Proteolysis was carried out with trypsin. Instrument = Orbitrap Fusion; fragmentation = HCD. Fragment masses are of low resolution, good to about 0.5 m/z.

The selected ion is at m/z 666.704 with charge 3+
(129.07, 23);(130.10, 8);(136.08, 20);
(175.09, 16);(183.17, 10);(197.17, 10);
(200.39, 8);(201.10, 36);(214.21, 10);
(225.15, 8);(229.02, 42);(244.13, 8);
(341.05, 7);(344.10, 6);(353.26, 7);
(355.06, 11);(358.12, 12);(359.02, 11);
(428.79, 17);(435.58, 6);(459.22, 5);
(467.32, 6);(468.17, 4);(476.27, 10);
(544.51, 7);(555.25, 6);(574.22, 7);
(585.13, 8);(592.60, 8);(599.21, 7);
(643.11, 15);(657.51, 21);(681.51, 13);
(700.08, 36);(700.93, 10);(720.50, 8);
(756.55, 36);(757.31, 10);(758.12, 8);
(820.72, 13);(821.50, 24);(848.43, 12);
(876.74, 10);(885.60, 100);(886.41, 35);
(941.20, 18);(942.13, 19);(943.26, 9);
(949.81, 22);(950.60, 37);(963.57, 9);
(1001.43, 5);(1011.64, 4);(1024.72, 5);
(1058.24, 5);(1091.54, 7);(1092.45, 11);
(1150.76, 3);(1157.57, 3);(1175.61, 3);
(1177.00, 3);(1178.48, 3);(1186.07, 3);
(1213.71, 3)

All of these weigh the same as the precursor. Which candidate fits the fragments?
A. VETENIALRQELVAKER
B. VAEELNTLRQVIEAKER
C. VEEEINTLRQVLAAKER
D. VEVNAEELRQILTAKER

Candidate C, VEEEINTLRQVLAAKER.

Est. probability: 99%
Peak assignments: y1 at 175.09, y5 at 574.22, y6++ at 344.10, y10++ at 592.60, y11++ at 643.11, y12++ at 700.08, y13++ at 756.55, y14++ at 820.72, y15++ at 885.60, y16++ at 949.81, b2 at 229.02, b3 at 358.12, b15++ at 848.43, y16-H2O++ at 941.20, a2 at 201.10, a4 at 459.22